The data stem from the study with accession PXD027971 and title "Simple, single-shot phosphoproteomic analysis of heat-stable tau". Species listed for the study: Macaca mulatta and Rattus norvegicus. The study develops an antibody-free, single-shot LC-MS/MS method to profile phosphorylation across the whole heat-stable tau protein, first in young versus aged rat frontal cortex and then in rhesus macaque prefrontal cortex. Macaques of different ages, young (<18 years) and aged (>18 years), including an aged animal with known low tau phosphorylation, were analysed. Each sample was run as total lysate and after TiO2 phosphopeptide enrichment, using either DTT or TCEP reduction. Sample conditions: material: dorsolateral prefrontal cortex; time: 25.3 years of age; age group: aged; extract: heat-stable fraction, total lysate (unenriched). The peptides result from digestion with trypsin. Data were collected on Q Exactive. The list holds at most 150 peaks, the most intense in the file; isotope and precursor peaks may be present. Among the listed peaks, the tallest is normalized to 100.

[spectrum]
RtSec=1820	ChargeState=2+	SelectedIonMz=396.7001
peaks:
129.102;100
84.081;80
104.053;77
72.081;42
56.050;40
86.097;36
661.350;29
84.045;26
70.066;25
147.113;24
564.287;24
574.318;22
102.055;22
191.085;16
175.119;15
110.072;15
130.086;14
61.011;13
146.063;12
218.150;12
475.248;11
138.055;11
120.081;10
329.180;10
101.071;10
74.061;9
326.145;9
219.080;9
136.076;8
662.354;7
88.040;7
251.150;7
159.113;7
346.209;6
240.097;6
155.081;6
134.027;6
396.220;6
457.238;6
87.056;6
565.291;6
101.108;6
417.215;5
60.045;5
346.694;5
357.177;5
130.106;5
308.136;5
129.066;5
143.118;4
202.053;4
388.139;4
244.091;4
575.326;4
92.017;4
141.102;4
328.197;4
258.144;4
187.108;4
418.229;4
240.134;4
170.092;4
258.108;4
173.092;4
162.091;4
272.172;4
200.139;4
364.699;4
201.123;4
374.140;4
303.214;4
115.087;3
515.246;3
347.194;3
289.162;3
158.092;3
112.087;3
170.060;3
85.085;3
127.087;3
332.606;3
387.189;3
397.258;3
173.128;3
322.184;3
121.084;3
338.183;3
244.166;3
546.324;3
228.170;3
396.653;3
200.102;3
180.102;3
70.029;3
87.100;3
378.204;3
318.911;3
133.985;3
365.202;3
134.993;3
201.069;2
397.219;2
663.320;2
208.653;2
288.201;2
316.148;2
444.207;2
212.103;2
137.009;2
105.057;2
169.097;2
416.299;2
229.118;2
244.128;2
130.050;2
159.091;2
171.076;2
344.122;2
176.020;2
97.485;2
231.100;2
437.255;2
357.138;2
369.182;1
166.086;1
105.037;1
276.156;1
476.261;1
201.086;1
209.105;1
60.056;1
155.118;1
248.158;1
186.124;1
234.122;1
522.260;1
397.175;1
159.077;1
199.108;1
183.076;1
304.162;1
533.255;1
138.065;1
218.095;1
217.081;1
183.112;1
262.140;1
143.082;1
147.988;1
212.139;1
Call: MSVEQAK (99%)
Modifications: none; Molecular formula: C32H57N9O12S; Theoretical neutral mass: 791.3847 Da; Mass error: +1.1 ppm; Intensity explained: 52%; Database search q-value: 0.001; From protein: mRNA cap guanine-N(7) methyltransferase (RNMT, G7NK78); Order not shown by the fragments: none
Assignments: y1-H2O (129.10); imm(K-NH3) (84.08); imm(M) (104.05); imm(V) (72.08); y6 (661.35); imm(E-H2O) (84.05); y1 (147.11); y5 (574.32); imm(E) (102.06); a2 (191.09); y1-NH3 (130.09); y2 (218.15); y4 (475.25); y3-NH3 (329.18); imm(Q) (101.07); b2 (219.08); y6 iso1 (662.35); y3 (346.21); y4-H2O (457.24); imm(K) (101.11); imm(S) (60.05); internal VEQ (357.18); y1-H2O iso1 (130.11); y5 iso1 (575.33); y3-H2O (328.20); y2-H2O (200.14); y2-NH3 (201.12); imm(K-NH3) iso1 (85.09); b2-H2O (201.07); internal SVE (316.15); internal SVEQ (444.21); imm(M) iso1 (105.06)